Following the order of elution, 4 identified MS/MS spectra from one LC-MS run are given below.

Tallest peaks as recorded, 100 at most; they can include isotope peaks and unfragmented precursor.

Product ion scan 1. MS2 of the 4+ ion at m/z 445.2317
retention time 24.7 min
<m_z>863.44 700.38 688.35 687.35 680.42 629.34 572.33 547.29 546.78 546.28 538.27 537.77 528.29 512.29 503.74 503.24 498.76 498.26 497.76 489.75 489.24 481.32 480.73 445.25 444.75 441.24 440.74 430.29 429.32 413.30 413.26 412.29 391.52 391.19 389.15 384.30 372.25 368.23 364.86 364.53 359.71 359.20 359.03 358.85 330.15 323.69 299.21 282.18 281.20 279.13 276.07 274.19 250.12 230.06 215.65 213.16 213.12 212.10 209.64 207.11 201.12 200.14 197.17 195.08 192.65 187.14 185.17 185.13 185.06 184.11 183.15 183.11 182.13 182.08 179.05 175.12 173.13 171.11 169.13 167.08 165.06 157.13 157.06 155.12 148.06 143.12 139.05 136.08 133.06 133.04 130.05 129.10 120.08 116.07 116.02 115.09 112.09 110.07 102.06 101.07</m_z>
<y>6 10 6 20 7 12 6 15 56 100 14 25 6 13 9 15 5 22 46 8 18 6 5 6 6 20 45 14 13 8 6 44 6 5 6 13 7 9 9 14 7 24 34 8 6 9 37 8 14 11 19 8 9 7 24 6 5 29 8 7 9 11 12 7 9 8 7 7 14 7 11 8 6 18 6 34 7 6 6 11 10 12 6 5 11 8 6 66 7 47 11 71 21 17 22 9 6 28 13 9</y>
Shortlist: {"KAVIC[Carbamidomethyl]DPNYATDRVR": "confident, 99%"}
Order not shown by the fragments: K1-A2, T11-D12
Assigned peaks:
546.28 y9^2
136.08 imm. Y
546.78 y9^2 M+1
133.04 imm. C(cam)
497.76 y8^2
440.74 y7^2
412.29 b4
299.21 b3
175.12 y1
212.10 internal PN
537.77 y9-NH3^2
359.20 y6^2
215.65 y3^2
498.26 y8^2 M+1
441.24 y7^2 M+1
687.35 b6
276.07 internal C[Carbamidomethyl]D
489.24 y8-NH3^2
547.29 y9^2 M+2
281.20 b3-H2O
430.29 y3
364.53 y9^3
538.27 y9-NH3^2 M+1
384.30 a4
629.34 y5-NH3
200.14 b2
700.38 y6-NH3
364.86 y9^3 M+1
323.69 y5^2
143.12 internal AV-CO
413.30 b4 M+1
183.11 b2-NH3
274.19 y2
489.75 y8-NH3^2 M+1
282.18 b3-NH3
185.17 internal VI-CO
359.71 y6^2 M+1
184.11 internal PN-CO
112.09 imm. R-NH3
572.33 b5
389.15 internal IC[Carbamidomethyl]D
213.16 internal VI
171.11 internal AV
528.29 y4-NH3
688.35 b6 M+1
413.26 y3-NH3
182.13 b2-H2O
863.44 y7-NH3
498.76 y8^2 M+2

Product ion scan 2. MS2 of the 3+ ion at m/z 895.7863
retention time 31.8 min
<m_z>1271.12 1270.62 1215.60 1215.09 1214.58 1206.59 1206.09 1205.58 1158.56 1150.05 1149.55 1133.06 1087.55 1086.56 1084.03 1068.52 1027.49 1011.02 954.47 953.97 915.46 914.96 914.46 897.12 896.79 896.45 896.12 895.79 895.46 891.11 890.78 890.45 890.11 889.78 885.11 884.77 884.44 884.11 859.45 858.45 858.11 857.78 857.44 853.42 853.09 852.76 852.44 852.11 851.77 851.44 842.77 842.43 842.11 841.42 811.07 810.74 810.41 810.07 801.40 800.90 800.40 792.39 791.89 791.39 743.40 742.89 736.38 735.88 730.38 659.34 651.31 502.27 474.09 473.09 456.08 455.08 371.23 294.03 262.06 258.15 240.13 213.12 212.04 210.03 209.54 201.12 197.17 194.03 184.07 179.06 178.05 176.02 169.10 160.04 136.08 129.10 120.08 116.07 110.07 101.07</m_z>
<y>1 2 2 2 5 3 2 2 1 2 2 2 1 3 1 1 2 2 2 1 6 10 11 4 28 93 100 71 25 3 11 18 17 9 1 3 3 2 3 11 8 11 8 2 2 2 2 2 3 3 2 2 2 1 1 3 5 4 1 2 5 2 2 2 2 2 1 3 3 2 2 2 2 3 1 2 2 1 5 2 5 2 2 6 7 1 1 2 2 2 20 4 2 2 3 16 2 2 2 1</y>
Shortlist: {"KELMLQVEDERRNADQLRQQAD": "probable, 90%"}
Order not shown by the fragments: L5-D9, N13-D15, L17-D22
Assigned peaks:
896.12 parent^3 M+1
896.45 parent^3 M+2
895.79 parent^3
896.79 parent^3 M+3
890.45 parent-NH3^3 M+1
890.11 parent-NH3^3
914.46 b15^2
890.78 parent-NH3^3 M+2
914.96 b15^2 M+1
889.78 parent-H2O^3
915.46 b15^2 M+2
810.41 y20^3 M+1
240.13 b2-H2O
1214.58 y20^2
800.40 y13^2
810.07 y20^3
891.11 parent-NH3^3 M+3
730.38 y6
1206.59 y20-H2O^2 M+2
810.74 y20^3 M+2
735.88 y12^2
1086.56 b9
1215.09 y20^2 M+1
853.42 y21^3 M+1
800.90 y13^2 M+1
1206.09 y20-H2O^2 M+1
853.09 y21^3
791.89 y13-NH3^2
258.15 b2
791.39 y13-H2O^2
792.39 y13-NH3^2 M+1
1270.62 y21-NH3^2
371.23 b3
1205.58 y20-H2O^2
502.27 b4
1027.49 y9-NH3
1150.05 y19-NH3^2 M+1
1149.55 y19-NH3^2
101.07 imm. Q
841.42 y7-NH3
1068.52 b9-H2O
1084.03 y18-NH3^2
1087.55 b9 M+1
1271.12 y21-NH3^2 M+1
801.40 y13^2 M+2
811.07 y20^3 M+3
1158.56 y10
736.38 y12^2 M+1

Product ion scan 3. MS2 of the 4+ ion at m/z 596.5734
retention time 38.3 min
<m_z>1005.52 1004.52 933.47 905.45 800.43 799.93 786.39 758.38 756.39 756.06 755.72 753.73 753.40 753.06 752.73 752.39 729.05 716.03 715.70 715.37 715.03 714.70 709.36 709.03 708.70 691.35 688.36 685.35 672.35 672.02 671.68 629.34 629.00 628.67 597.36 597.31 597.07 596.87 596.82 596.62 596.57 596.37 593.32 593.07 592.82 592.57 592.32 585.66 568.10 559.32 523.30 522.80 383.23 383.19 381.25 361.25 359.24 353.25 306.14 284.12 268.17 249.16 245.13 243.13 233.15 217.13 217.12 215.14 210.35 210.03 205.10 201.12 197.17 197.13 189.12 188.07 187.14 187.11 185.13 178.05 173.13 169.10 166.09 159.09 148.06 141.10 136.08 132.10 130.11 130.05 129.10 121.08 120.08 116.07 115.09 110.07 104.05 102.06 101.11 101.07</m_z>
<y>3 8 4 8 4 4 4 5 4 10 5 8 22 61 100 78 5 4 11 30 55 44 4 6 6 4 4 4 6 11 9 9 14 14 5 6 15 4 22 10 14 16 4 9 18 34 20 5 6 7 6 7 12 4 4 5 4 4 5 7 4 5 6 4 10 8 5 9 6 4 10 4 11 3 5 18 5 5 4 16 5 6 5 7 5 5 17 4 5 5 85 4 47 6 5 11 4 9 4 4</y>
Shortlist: {"KLEEERAEQERLALEAERLA": "confident, 99%"}
Order not shown by the fragments: A7-L14, A16-E17, R18-A20
Assigned peaks:
752.73 y19^3 M+1
752.39 y19^3
753.06 y19^3 M+2
715.03 y18^3 M+1
714.70 y18^3
592.57 parent-NH3^4 M+1
715.37 y18^3 M+2
753.40 y19^3 M+3
596.82 parent^4 M+1
592.32 parent-NH3^4
592.82 parent-NH3^4 M+2
597.07 parent^4 M+2
628.67 y16^3
629.00 y16^3 M+1
596.57 parent^4
715.70 y18^3 M+3
672.02 y17^3 M+1
593.07 parent-NH3^4 M+3
671.68 y17^3
629.34 y16^3 M+2
102.06 imm. E
559.32 y5
672.35 y17^3 M+2
585.66 y15^3
101.07 imm. Q
688.36 y6
799.93 y14^2
101.11 a1
185.13 y2-H2O
359.24 y3
800.43 y14^2 M+1

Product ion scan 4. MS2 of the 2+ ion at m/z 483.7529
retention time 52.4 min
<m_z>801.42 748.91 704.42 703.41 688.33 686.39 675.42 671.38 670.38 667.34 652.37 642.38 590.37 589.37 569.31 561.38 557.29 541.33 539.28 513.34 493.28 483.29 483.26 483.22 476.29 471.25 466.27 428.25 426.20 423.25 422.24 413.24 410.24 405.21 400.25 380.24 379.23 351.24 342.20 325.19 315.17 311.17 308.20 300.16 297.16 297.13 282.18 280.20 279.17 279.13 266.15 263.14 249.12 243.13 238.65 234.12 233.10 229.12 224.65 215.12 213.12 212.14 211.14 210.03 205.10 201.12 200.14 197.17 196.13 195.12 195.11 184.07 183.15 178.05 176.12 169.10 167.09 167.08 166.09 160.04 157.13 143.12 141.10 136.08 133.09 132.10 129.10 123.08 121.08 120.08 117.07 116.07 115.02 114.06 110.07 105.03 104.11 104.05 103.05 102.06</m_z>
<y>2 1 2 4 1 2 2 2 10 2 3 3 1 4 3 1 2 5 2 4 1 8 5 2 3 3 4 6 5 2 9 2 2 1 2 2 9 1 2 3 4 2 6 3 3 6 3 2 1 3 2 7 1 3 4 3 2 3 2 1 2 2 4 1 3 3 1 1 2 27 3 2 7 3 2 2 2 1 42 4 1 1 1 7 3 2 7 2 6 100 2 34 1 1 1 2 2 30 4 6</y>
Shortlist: {"KADLLEMF": "confident, 99%"}
Order not shown by the fragments: K1-A2
Assigned peaks:
120.08 imm. F
166.09 y1
104.05 imm. M
670.38 b6
297.13 y2
102.06 imm. E
428.25 b4
121.08 imm. F M+1
541.33 b5
315.17 b3
513.34 a5
642.38 a6
471.25 internal DLLE
300.16 internal ADL
652.37 b6-H2O
201.12 internal DL-CO
229.12 internal DL
243.13 internal LE
297.16 b3-H2O
671.38 b6 M+1
342.20 internal DLL
801.42 b7
410.24 b4-H2O
400.25 a4
167.09 y1 M+1
413.24 internal ADLL
200.14 b2

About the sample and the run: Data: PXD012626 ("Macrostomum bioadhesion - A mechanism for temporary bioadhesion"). Sample source (organism): Macrostomum lignano. Recorded for this sample: strain: DV1; material: tail tissue; extract: deglycosylated. Protease: Lys-N. The instrument was Q Exactive, and the fragmentation method was HCD.